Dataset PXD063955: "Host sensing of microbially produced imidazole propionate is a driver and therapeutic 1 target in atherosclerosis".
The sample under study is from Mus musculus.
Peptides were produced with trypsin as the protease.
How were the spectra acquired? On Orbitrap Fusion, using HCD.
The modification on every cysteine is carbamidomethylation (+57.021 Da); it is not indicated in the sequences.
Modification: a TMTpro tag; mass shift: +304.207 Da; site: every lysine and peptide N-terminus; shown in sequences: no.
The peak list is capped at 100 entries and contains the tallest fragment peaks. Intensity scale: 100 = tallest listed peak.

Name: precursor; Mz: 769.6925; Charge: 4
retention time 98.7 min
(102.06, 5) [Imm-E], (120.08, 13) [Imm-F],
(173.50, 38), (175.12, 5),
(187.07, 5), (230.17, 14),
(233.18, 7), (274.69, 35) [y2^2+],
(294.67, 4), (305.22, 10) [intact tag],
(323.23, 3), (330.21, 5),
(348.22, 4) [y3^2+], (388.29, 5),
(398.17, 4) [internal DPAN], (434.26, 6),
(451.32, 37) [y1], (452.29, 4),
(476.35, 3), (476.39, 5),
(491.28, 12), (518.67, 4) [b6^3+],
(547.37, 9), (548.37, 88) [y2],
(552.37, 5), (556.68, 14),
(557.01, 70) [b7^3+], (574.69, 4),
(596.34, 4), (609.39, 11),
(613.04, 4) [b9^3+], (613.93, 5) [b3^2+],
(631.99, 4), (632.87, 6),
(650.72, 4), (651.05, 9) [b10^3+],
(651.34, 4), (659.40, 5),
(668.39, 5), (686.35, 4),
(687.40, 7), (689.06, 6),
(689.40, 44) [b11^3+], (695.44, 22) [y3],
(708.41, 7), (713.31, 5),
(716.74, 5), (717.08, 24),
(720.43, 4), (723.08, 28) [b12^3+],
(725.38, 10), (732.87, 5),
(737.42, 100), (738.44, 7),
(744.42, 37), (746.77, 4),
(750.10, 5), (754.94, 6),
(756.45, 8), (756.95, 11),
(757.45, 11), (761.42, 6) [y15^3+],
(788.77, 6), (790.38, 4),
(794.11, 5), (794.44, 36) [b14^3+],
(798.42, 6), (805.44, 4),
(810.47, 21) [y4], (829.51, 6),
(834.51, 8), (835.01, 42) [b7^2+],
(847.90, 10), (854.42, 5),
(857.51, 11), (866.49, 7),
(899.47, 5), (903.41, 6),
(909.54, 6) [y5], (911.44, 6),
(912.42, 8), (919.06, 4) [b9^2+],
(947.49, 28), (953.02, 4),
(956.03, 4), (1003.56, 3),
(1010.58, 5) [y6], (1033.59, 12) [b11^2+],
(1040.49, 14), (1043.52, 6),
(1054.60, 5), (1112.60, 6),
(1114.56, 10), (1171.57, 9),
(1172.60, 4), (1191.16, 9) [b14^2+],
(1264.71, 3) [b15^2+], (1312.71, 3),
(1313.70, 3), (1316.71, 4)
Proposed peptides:
#1 GKKPTEDPANDTVDFPK: 99%
Chemical formula: C113[13C]28H227N25[15N]8O41
Monoisotopic mass: 3074.7394 Da
Mass error: +0.5 ppm
Intensity explained: 45%
Backbone bonds with an ion: 12 of 16
Measured neutral mass: 3074.741 Da